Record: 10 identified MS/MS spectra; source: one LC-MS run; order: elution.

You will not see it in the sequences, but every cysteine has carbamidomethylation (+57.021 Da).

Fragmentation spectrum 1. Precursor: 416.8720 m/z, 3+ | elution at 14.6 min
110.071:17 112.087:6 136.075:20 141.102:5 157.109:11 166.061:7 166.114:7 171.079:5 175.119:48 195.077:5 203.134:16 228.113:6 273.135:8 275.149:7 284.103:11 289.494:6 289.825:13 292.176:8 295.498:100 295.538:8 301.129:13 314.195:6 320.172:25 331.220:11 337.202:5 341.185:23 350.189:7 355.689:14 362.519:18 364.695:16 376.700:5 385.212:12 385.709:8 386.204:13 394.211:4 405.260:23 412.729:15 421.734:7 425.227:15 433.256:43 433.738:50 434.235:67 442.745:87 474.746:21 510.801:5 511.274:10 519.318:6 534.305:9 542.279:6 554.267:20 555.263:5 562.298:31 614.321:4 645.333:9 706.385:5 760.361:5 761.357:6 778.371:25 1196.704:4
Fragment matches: immonium H (110.071); immonium R-NH3 (112.087); immonium Y (136.075); y1-H2O (157.109); y2(2+) (166.114); y1 (175.119); a2 (273.135); b2 (301.129); y2-NH3 (314.195); y2 (331.220); y8(3+) (362.519); y7-CH4SO(2+) (442.745); y7(2+) (474.746); y4-NH3 (614.321); y5-NH3 (761.357); y5 (778.371)
Suggested sequence: YHLGM[Oxidation]YHRR, 0.90

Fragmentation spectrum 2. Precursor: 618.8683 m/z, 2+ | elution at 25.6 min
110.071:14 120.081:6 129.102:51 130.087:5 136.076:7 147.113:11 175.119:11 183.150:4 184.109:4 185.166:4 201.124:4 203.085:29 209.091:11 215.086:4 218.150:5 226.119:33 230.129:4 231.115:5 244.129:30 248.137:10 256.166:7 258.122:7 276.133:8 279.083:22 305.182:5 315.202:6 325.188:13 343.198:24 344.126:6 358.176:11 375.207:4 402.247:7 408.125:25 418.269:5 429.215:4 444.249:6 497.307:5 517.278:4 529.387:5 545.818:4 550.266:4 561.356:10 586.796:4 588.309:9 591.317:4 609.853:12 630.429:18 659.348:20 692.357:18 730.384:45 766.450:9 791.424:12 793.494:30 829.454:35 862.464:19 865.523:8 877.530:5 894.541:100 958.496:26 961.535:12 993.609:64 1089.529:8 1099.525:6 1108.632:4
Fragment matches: y1-H2O (129.102); y1-NH3 (130.087); immonium Y (136.076); y1 (147.113); internal VT (201.124); b2-H2O (226.119); b2 (244.129); a3 (315.202); b3-H2O (325.188); b3 (343.198); b4 (444.249); y8(2+) (497.307); y4 (529.387); b9(2+) (545.818); y9(2+) (561.356); y5 (630.429); y6 (793.494); y7 (894.541); y8 (993.609)
Suggested sequence: DKVTYTLLRK, 0.99

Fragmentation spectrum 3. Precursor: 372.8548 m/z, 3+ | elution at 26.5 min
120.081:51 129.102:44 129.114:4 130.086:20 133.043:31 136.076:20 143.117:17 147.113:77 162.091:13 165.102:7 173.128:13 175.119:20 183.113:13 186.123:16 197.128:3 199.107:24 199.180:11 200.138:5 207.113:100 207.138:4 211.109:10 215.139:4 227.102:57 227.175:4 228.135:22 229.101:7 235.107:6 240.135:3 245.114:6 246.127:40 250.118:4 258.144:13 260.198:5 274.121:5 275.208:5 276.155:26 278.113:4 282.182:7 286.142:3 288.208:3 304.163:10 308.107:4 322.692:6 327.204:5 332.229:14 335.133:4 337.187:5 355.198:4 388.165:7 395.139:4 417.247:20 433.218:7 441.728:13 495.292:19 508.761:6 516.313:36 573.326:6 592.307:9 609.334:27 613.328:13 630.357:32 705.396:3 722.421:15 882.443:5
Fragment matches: immonium F (120.081); y1-H2O (129.102); y1-NH3 (130.086); immonium C(cam) (133.043); immonium Y (136.076); y1 (147.113); a2 (207.113); b2 (235.107); y2 (275.208); y3 (332.229); internal NYG (335.133); internal CLN (388.165); b3 (395.139); y7-NH3(2+) (433.218); y7(2+) (441.728); y4 (495.292); y5-NH3 (592.307); y5 (609.334); y6-NH3 (705.396); y6 (722.421); y7 (882.443)
Suggested sequence: SFCLNYGKK, 0.99

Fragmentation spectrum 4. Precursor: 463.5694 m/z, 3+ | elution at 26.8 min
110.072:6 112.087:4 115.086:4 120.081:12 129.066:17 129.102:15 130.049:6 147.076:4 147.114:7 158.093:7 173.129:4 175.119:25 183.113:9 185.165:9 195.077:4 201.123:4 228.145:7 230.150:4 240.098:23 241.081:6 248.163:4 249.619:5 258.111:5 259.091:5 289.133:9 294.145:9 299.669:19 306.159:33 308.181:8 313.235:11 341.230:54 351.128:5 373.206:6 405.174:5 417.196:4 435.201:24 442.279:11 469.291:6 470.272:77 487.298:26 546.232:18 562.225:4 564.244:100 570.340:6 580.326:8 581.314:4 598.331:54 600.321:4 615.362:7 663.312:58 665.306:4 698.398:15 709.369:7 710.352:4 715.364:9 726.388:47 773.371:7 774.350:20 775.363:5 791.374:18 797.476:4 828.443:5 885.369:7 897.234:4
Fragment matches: immonium R-NH3 (112.087); y1-NH3 (158.093); y1 (175.119); b2 (228.145); internal EQ-H2O (240.098); internal EE-H2O (241.081); internal EQ (258.111); internal EE (259.091); y2-NH3 (289.133); b5(2+) (299.669); y2 (306.159); a3 (313.235); b3 (341.230); y3 (435.201); a4 (442.279); b4 (470.272); y4-H2O (546.232); y4 (564.244); b5 (598.331); y5 (663.312); a6 (698.398); b6-NH3 (709.369); b6 (726.388); y6-NH3 (774.350); y6 (791.374)
Suggested sequence: RALEQQVEEMR, 0.99

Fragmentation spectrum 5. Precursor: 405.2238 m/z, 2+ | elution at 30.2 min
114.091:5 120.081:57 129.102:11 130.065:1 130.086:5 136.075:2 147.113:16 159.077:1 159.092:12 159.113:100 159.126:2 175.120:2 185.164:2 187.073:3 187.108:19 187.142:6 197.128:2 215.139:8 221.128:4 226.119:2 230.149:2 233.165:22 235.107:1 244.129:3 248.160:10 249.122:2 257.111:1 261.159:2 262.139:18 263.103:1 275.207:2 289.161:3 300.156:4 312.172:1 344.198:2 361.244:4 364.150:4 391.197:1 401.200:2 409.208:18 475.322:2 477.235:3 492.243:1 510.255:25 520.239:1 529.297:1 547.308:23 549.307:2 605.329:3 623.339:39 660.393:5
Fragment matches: immonium F (120.081); y1-H2O (129.102); y1-NH3 (130.086); y1 (147.113); a2 (159.113); b2 (187.108); internal IT-CO (187.142); internal IT-H2O (197.128); internal IT (215.139); internal TF-CO (221.128); internal FD-CO (235.107); y2-H2O (244.129); internal TF (249.122); y2 (262.139); internal FD (263.103); y5(2+) (312.172); internal TFD (364.150); y3-H2O (391.197); y3 (409.208); internal ITFD (477.235); y4-H2O (492.243); y4 (510.255); y5-H2O (605.329); y5 (623.339)
Suggested sequence: SVITFDK, 0.99

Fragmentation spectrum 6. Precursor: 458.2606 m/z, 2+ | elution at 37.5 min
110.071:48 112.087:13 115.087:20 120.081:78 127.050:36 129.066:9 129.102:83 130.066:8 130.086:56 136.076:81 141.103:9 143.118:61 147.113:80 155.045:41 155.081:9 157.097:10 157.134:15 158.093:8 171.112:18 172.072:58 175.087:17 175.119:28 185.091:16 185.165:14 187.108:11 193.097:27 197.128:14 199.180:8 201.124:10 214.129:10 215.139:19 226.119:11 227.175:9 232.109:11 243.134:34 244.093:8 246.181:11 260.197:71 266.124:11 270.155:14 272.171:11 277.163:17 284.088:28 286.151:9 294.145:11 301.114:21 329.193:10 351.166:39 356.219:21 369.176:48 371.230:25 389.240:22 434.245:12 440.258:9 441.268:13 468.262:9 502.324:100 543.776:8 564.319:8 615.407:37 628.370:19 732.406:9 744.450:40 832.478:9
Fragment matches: y1-H2O (129.102); y1-NH3 (130.086); y1 (147.113); b2-NH3 (155.045); b2 (172.072); y2 (260.197); b3-NH3 (284.088); b3 (301.114); internal EIL (356.219); y3-H2O (371.230); y3 (389.240); y4 (502.324); y5 (615.407); y6 (744.450)
Suggested sequence: GNEILELK, 0.99

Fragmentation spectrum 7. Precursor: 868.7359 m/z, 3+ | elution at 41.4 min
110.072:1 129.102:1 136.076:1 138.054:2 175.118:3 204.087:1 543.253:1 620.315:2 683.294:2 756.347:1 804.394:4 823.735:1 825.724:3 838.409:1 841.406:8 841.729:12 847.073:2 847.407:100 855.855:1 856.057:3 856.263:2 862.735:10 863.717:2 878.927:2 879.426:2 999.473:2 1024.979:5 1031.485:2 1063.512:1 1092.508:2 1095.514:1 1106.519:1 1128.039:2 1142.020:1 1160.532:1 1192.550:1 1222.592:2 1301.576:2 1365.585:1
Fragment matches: immonium Y (136.076); y1 (175.118); b4 (543.253); b10(2+) (620.315); y11(2+) (683.294); y20(3+) (825.724); parent-CH4SO(3+) (847.407); parent-H2O(3+) (862.735); b15(2+) (878.927); b15(2+)+i (879.426); b17(2+) (1024.979); y17(2+) (1031.485); y18-CH4SO(2+) (1063.512); y18(2+) (1095.514); b18(2+) (1106.519); b19(2+) (1142.020); b10-NH3 (1222.592); y11-CH4SO (1301.576); y11 (1365.585)
Suggested sequence: EREQPPRFAQPGSFEYEYAM[Oxidation]R, 0.90

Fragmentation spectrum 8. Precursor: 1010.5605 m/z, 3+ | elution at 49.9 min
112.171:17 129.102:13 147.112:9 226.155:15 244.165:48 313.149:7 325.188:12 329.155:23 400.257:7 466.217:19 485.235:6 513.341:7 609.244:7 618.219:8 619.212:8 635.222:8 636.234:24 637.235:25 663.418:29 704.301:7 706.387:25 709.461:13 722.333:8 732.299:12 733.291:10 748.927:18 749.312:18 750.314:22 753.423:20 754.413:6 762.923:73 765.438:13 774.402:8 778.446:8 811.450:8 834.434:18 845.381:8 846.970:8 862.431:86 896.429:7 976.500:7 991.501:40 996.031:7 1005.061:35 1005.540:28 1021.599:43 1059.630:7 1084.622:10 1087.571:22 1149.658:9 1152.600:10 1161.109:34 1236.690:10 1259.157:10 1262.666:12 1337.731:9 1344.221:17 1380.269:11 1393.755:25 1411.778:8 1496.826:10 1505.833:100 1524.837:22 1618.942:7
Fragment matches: y1-H2O (129.102); y1 (147.112); y2-H2O (226.155); y2 (244.165); internal SQP (313.149); internal PVQ (325.188); b3 (329.155); y4 (400.257); b4 (466.217); internal PATSQ (485.235); y5 (513.341); internal PKPVQI (663.418); b12(2+) (706.387); y7 (709.461); y15(2+) (753.423); b13-NH3(2+) (754.413); b13(2+) (762.923); b14(2+) (811.450); a7 (834.434); b15(2+) (846.970); b7 (862.431); b18-H2O(2+) (996.031); y10 (1021.599); y21(2+) (1084.622); b9 (1087.571); y11 (1149.658); b21-NH3(2+) (1152.600); b21(2+) (1161.109); y12 (1236.690); b23(2+) (1259.157); y13 (1337.731); b25(2+) (1344.221); b26(2+) (1393.755); y15 (1505.833); b13 (1524.837)
Suggested sequence: RGDHPWIPKPVQIPATSQPSQPVLGVPK, 0.99

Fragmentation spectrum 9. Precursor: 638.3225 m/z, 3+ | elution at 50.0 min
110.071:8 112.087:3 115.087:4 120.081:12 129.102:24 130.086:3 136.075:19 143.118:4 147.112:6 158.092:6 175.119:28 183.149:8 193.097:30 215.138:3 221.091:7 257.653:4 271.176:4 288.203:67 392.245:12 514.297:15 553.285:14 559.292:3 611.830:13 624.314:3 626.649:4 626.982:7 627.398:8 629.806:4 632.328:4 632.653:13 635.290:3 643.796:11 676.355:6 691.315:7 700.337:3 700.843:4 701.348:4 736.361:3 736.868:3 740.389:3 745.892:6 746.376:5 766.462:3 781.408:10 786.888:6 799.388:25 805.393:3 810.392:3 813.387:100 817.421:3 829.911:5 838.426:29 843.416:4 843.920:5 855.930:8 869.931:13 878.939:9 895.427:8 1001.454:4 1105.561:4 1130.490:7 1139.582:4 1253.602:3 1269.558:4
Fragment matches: immonium R-NH3 (112.087); immonium F (120.081); immonium Y (136.075); y1-NH3 (158.092); y1 (175.119); a2 (193.097); b2 (221.091); y4(2+) (257.653); y2-NH3 (271.176); y2 (288.203); y6(2+) (392.245); y4 (514.297); y9(2+) (611.830); parent-H2O(3+) (632.328); parent-NH3(3+) (632.653); b10-NH3(2+) (635.290); b10(2+) (643.796); y10(2+) (676.355); b6 (691.315); b11(2+) (700.337); b11(2+)+i (700.843); b11(2+)+2i (701.348); y11-NH3(2+) (745.892); y6-NH3 (766.462); y12-NH3(2+) (781.408); b13(2+) (813.387); y13-NH3(2+) (838.426); b14(2+) (869.931); b8 (1001.454); b9 (1130.490); b10-NH3 (1269.558)
Suggested sequence: GYNAREFYERLPELR, 0.90

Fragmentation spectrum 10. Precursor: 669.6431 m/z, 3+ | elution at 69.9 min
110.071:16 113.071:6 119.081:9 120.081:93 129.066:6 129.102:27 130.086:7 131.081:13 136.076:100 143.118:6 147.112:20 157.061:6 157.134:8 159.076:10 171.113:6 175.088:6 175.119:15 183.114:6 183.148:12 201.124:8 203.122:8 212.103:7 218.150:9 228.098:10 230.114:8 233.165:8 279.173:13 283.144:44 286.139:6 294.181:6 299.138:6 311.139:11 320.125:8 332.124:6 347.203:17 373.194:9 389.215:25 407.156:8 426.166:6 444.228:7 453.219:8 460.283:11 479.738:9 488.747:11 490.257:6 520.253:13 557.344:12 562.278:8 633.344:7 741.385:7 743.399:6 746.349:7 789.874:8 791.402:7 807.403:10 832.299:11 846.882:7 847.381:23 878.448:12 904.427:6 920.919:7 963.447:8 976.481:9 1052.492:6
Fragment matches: immonium F (120.081); y1-H2O (129.102); y1-NH3 (130.086); internal SA-CO (131.081); immonium Y (136.076); y1 (147.112); internal SA (159.076); y2-NH3 (201.124); internal ASA-H2O (212.103); y2 (218.150); internal ASA (230.114); a2 (283.144); internal GDL (286.139); b2 (311.139); internal FGD (320.125); y4 (389.215); internal DSFG (407.156); b3 (426.166); y8 (807.403); y9 (878.448)
Suggested sequence: YFDSFGDLPSASAIM[Oxidation]GNAK, 0.90

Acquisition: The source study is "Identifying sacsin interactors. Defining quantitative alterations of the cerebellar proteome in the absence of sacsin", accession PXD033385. The study's record names Homo sapiens and Mus musculus. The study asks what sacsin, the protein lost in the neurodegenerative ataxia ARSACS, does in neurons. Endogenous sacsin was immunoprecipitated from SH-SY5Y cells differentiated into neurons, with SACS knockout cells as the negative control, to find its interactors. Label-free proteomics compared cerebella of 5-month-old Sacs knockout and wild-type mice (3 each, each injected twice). Mouse cerebellum lysed in 8 M urea, in-solution trypsin digestion, label-free nLC-ESI-MS/MS on Orbitrap Exploris 480; sacsin immunoprecipitation eluates from differentiated SH-SY5Y cells analysed on Q Exactive HF. Sample conditions: strain: C57BL/6; material: cerebellum; genotype: wild type; extract: whole tissue lysate (8 M urea); method: Orbitrap Exploris 480. Proteins were proteolysed with trypsin. Note that fragmentation was by HCD.